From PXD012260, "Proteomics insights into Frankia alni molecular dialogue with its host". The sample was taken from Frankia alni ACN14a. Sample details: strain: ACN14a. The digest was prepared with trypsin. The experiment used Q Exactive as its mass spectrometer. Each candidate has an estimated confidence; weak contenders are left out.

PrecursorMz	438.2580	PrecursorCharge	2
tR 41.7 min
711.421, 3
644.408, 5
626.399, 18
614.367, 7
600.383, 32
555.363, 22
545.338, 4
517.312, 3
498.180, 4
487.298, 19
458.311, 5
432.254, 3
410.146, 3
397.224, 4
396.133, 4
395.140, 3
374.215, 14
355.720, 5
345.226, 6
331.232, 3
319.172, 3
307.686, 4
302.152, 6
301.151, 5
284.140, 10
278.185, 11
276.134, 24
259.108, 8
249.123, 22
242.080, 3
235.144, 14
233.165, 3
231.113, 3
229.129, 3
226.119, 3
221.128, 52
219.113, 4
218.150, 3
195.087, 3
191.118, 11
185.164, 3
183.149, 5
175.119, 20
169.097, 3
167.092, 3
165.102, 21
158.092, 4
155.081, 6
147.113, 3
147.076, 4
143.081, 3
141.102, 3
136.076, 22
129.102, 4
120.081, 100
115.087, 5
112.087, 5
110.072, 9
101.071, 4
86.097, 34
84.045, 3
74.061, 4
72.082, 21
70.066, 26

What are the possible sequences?
FQLLGAAR
Estimated confidence: firm
Runners-up: none

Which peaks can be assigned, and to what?
175.119 (y1 +R); 374.215 (y4 +GAA); 487.298 (y5 +L); 600.383 (y6 +L); 276.134 (b2 +FQ); 158.092 (y1-NH3); 229.129 (y2-NH3); 711.421 (y7-NH3); 259.108 (b2-NH3); 84.045 (immonium Q-NH3); 86.097 (immonium L/I); 101.071 (immonium Q); 112.087 (immonium R-NH3); 120.081 (immonium F)
Probable co-eluting peptide: TFAPIGIR, 2+, precursor 437.76. Ions: 249.123 (b2); 345.226 (y3); 458.311 (y4); 555.363 (y5); 626.399 (y6)